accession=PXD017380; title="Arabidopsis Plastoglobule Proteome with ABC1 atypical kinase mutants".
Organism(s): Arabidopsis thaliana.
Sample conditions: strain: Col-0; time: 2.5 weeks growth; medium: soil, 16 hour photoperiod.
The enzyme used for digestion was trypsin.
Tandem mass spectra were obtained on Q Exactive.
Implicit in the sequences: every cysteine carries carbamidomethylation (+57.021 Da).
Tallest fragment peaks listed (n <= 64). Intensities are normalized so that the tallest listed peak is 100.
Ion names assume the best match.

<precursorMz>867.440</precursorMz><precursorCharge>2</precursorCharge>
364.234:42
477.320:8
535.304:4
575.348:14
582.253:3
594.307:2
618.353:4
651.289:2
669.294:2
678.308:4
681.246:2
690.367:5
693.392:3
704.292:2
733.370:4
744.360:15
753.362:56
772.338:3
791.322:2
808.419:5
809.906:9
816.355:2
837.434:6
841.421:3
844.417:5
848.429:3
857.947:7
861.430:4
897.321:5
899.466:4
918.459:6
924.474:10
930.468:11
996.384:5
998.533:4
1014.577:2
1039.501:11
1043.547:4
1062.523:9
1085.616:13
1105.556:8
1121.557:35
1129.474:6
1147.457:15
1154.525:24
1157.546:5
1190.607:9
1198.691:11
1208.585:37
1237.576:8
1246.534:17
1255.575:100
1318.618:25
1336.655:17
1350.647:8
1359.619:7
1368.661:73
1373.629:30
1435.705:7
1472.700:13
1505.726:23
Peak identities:
618.35  y6+
733.37  y7+ +D
861.43  y8+ +Q
1121.56  y10+ +P[Oxidation]F
1208.59  y11+ +S
1336.66  y12+ +Q
1435.71  y13+ +V
844.42  y8-NH3+
1318.62  y12-H2O+
Best hit: LNAVQSP[Oxidation]FQDAESIAK (40%)
Neutral mass: 1732.865 Da